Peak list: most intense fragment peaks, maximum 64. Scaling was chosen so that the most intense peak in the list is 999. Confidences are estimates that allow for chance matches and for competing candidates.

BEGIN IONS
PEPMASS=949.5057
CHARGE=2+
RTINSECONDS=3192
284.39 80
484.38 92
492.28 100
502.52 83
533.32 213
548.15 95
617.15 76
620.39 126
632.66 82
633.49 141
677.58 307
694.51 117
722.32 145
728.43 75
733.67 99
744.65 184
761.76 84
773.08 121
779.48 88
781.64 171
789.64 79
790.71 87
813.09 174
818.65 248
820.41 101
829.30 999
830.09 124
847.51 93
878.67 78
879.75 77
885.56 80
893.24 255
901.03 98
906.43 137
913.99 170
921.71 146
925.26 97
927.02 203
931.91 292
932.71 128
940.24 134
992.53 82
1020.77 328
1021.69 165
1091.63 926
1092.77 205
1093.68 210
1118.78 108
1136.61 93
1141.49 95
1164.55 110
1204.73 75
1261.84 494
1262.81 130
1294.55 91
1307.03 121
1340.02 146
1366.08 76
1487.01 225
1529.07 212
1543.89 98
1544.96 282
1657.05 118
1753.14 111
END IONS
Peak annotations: {"y17(2+)": 829.30, "y11": 1091.63, "y13": 1261.84, "y10": 1020.77, "b7-NH3": 677.58, "y18(2+)": 893.24, "y8": 818.65, "y15": 1487.01, "y5": 533.32, "y11+i": 1092.77, "y10+i": 1021.69, "a10": 921.71, "y13+i": 1262.81, "b6-NH3": 620.39, "y17": 1657.05, "b7": 694.51, "b5-NH3": 492.28, "y16": 1543.89, "b8-NH3": 790.71, "y6": 632.66, "b8-H2O": 789.64, "b9": 878.67, "b14": 1366.08, "y12": 1204.73}
Leading candidate: LQLGPQGIAAMDAVTGEVK, probability 99%
Modifications: none
Monoisotopic mass: 1896.9979 Da
Precursor mass error: -0.6 ppm
Explained intensity: 53%
Bonds covered: 11 of 18
Species: Acanthamoeba castellanii
Precursor neutral mass: 1896.997 Da
Specificity: one end was not made by the enzyme
Order not shown by the fragments: P5-Q6, A10-M11, D12-A13, T15-K19

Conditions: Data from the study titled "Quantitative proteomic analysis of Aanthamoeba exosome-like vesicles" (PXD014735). Sample source (organism): Acanthamoeba castellanii. Sample conditions: strain: ATCC 30010; material: extracellular vesicles from culture supernatant; medium: PYG medium (proteose peptone yeast extract glucose); extract: exosome-like vesicle protein, trypsin digest, desalted. Digested with trypsin. For these measurements the instrument was LTQ Orbitrap and fragmentation was done by CID. MS2 resolution: low (0.5 m/z tolerance).